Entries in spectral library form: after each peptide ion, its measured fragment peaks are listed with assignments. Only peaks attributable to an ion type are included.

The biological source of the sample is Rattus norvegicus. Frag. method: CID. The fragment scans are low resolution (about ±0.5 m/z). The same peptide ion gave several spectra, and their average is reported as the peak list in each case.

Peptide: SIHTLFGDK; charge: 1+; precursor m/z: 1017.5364
421.2 15 b4-H2O
439.2 14 b4
466.2 14 y4
467.3 3 y4 M+1
534.3 49 b5-H2O
535.3 8 b5-H2O M+1
552.3 26 b5
553.4 5 b5 M+1
579.4 22 y5
580.4 5 y5 M+1
671.4 25 a6
680.4 33 y6
681.4 56 b6-H2O
682.4 13 b6-H2O M+1
699.4 42 b6
700.4 9 b6 M+1
738.4 18 b7-H2O
739.4 5 b7-H2O M+1
756.4 16 b7
757.4 5 b7 M+1
799.4 18 y7-H2O
800.4 6 y7-H2O M+1
817.4 40 y7
818.4 11 y7 M+1
853.4 29 b8-H2O
854.4 11 b8-H2O M+1
871.4 86 b8
872.5 20 b8 M+1
999.5 100 p-H2O
Estimated probability: 0.99

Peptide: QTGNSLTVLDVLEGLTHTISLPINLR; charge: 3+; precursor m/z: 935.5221
612.4 54 y5
613.4 18 y5 M+1
718.2 19 y13(2+)
725.5 15 y6
812.5 65 y7
813.5 26 y7 M+1
839.0 12 y15(2+)
888.8 21 y16(2+)
897.4 11 b9-NH3
987.9 10 b19-H2O(2+)
1002.8 60 y18(2+)
1011.4 10 b10-H2O
1026.6 17 y9
1052.0 37 y19(2+)
1102.9 100 y20(2+)
1159.1 16 y21(2+)
1163.6 10 y10
1288.4 26 y24(2+)
Estimated probability: 0.99

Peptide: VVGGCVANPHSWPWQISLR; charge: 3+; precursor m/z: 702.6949
760.9 3 y12(2+)
796.6 10 y13(2+)
846.1 6 y14(2+)
897.5 3 y15(2+)
899.5 3 y7
954.6 100 y17(2+)
1004.2 2 y18(2+)
Estimated probability: 0.99

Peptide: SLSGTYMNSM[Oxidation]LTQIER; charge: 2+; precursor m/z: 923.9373
304.3 29 y2
417.3 79 y3
545.5 54 y4 or y9-H2O(2+)
646.4 73 y5
722.4 28 b7-H2O
759.5 50 y6
780.7 35 y13(2+)
824.1 79 y14(2+)
880.7 27 y15(2+)
915.2 100 p-H2O(2+)
993.5 62 y8
994.6 30 y8 M+1
1107.6 71 y9
1108.7 41 y9 M+1
1238.6 93 y10
1239.6 45 y10 M+1
1401.7 40 y11
Estimated probability: 0.99